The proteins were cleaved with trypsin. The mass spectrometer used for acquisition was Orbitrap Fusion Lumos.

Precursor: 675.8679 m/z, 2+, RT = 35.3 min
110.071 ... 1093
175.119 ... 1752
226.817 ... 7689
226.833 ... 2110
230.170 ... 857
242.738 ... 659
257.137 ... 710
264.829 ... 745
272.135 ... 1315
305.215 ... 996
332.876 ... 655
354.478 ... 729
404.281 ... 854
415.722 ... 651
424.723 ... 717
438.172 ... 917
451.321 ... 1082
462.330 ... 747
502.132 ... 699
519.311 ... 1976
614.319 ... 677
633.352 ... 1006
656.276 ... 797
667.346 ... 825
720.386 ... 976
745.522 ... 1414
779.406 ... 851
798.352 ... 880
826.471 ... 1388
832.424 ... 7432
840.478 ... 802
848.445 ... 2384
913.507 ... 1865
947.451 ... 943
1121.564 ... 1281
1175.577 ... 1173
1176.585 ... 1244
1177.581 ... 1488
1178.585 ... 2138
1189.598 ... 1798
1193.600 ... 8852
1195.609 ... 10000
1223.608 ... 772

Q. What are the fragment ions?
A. y_1 at 175.119 | y_7 at 832.424 | y_8 at 947.451 | b_1 at 404.281 | b_2 at 519.311 | b_3 at 633.352 | b_4 at 720.386 | b_5 at 848.445 | y_2-NH3 at 272.135 | y_5-NH3 at 614.319 | precursor-NH3++ at 667.346 | cleaved tag at 305.215

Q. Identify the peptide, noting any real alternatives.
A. [+304.2071]-VDNSQITNR
Conf.: 0.99

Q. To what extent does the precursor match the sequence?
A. From the calculated m/z, 675.8685, an error of -0.8 ppm follows.

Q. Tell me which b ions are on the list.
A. b1, b2, b3, b4 and b5.